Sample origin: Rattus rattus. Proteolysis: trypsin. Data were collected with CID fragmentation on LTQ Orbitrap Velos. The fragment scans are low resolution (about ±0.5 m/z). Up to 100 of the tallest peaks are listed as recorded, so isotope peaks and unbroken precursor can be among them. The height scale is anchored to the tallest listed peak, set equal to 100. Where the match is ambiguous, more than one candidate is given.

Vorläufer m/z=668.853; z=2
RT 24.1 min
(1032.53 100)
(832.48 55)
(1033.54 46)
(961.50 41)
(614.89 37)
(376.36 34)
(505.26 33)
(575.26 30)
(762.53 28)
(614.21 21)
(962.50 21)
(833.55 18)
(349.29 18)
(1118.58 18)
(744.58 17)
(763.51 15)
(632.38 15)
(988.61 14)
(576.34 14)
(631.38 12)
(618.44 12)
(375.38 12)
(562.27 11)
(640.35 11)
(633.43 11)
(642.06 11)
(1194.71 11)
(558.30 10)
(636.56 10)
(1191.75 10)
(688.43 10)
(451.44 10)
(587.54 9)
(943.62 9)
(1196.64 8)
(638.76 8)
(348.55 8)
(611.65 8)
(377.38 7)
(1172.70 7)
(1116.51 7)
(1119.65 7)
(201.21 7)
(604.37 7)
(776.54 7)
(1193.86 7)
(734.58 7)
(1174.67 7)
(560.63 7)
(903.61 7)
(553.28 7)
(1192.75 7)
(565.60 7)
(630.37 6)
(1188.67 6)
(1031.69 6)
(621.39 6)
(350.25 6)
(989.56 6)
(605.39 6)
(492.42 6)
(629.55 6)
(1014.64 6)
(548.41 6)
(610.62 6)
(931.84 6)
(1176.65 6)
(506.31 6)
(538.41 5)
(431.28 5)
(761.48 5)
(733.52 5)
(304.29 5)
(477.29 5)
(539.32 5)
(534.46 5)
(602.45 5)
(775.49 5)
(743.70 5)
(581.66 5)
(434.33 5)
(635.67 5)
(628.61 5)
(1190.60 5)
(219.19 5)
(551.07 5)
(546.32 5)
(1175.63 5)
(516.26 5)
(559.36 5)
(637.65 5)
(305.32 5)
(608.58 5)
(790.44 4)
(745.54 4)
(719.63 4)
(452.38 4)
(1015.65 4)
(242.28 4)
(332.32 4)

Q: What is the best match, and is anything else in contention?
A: {"(itraq8)-AEGSLPESSR": "high"}

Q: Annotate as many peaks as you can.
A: 349.29 y3, 575.26 y5, 688.43 y6, 775.49 y7, 832.48 y8, 961.50 y9, 376.36 b1, 505.26 b2, 562.27 b3, 762.53 b5, 988.61 b7, 558.30 y5-NH3, 631.38 b4-H2O, 632.38 b4-NH3, 744.58 b5-H2O, 477.29 a2, 534.46 a3, 621.39 a4, 350.25 y3 iso1, 377.38 b1 iso1, 506.31 b2 iso1, 559.36 y5-NH3 iso1, 576.34 y5 iso1, 745.54 b5-H2O iso1, 763.51 b5 iso1, 833.55 y8 iso1, 962.50 y9 iso1, 989.56 b7 iso1

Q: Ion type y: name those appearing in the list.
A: y3, y5, y6, y7, y8 and y9.